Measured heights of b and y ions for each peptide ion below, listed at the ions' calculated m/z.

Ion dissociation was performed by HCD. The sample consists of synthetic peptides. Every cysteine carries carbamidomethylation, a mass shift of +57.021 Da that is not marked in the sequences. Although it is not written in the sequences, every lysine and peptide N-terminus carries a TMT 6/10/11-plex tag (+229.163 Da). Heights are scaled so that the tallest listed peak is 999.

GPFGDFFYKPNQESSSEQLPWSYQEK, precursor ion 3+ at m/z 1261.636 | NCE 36
287.192|140 "b1"
376.276|310 "y1"
384.244|20 "b2"
505.318|180 "y2"
531.313|60 "b3"
583.806|30 "y7++"
588.334|40 "b4"
633.377|190 "y3"
640.348|20 "y8++"
703.361|430 "b5"
704.377|130 "y9++"
759.413|340 "b9++"
796.440|220 "y4"
850.430|90 "b6"
864.961|80 "b11++"
883.472|320 "y5"
928.990|100 "b12++"
993.512|170 "b13++"
997.498|140 "b7"
1037.028|80 "b14++"
1069.552|100 "y6"
1080.544|60 "b15++"
1124.060|50 "b16++"
1133.545|40 "y17++"
1160.561|120 "b8"
1166.604|999 "y7"
1188.581|150 "b17++"
1252.610|270 "b18++"
1279.688|100 "y8"
1309.152|120 "b19++"
1312.174|20 "y18++"
1407.747|40 "y9"
1517.819|120 "b9"
1536.790|20 "y10"
1623.822|20 "y11"
1797.886|20 "y13"

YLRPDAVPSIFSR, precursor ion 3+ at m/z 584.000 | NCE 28
331.713|166 "b3++"
437.753|999 "b5++"
706.388|166 "y6"
876.494|166 "y8"

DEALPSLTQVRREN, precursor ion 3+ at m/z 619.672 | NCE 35
133.061|80 "y1"
345.197|320 "b1"
418.204|40 "y3"
474.240|320 "b2"
545.277|839 "b3"
600.328|120 "y10++"
658.361|999 "b4"
692.389|80 "y12++"
720.406|40 "b11++"
756.910|160 "y13++"
842.446|400 "b6"

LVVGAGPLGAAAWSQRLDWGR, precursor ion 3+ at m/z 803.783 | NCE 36
175.119|167 "y1"
232.140|48 "y2"
343.254|393 "b1"
418.220|999 "y3"
442.323|333 "b2"
533.247|36 "y4"
541.391|167 "b3"
598.413|107 "b4"
602.305|12 "y9++"
646.331|48 "y5"
669.450|131 "b5"
673.342|24 "y11++"
726.471|369 "b6"
737.371|24 "y13++"
842.439|71 "y15++"
870.950|107 "y16++"
882.510|36 "b16++"
906.469|59 "y17++"
930.490|12 "y7"
934.979|297 "y18++"
936.608|48 "b8"
939.052|12 "b17++"
984.514|309 "y19++"
993.629|36 "b9"
996.565|666 "b18++"
1017.522|12 "y8"
1034.048|333 "y20++"
1064.667|36 "b10"
1089.605|24 "b19++"
1118.115|71 "b20++"
1135.704|48 "b11"
1203.602|12 "y9"
1206.741|59 "b12"